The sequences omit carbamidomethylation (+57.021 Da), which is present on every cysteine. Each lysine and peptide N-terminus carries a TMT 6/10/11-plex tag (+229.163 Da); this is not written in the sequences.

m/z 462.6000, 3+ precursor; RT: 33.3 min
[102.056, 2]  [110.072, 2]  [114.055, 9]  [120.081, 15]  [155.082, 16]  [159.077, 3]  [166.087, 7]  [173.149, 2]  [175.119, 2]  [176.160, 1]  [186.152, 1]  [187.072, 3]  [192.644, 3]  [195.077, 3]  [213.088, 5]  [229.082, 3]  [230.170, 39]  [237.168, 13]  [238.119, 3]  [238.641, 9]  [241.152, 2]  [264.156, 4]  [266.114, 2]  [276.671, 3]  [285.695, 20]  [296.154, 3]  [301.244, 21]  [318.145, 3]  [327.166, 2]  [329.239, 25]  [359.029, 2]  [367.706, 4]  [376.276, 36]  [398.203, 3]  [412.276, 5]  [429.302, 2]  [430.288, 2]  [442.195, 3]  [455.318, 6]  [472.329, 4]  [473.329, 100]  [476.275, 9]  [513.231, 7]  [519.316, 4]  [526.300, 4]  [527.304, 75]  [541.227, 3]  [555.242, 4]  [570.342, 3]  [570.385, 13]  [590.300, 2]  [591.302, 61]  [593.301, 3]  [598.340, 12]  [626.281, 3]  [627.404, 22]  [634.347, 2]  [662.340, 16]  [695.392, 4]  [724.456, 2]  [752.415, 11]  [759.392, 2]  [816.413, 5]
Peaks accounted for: 473.329 -> y2+, 527.304 -> b3-CH4SO+, 591.302 -> b3+, 230.170 -> cleaved tag, 376.276 -> y1+, 329.239 -> b1+, 627.404 -> y4+, 301.244 -> a1+, 285.695 -> y3++, 155.082 -> PG internal, 662.340 -> b4+, 570.385 -> y3+, 237.168 -> y2++, 598.340 -> b4-CH4SO+, 752.415 -> b6-CH4SO+, 476.275 -> b2+, 455.318 -> y2-H2O+, 816.413 -> b6+, 412.276 -> b2-CH4SO+, 695.392 -> b5-CH4SO+, 187.072 -> DA internal, 159.077 -> DA-CO internal, 724.456 -> y5+, 634.347 -> a4+, 759.392 -> b5+
Proposed peptides:
1) VM[Oxidation]DAPGPPK, probability 0.99
Modified residues: oxidation on M2 | Precursor mass error: -0.6 ppm | Matched intensity: 79% | Cleavages seen: 8 of 8 | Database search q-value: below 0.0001 | Source protein: Titin (Ttn, A2ASS6) | Protein positions: 17697-17705 | Measured neutral mass: 1384.778 Da

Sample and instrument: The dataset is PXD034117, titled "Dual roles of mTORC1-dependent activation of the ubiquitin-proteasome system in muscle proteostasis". The specimen is from Mus musculus. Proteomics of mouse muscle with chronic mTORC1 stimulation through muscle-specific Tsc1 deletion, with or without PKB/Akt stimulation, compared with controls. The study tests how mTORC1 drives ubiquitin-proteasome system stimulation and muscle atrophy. The sample: material: skeletal muscle. The proteins underwent trypsin digestion. The data come from Q Exactive HF.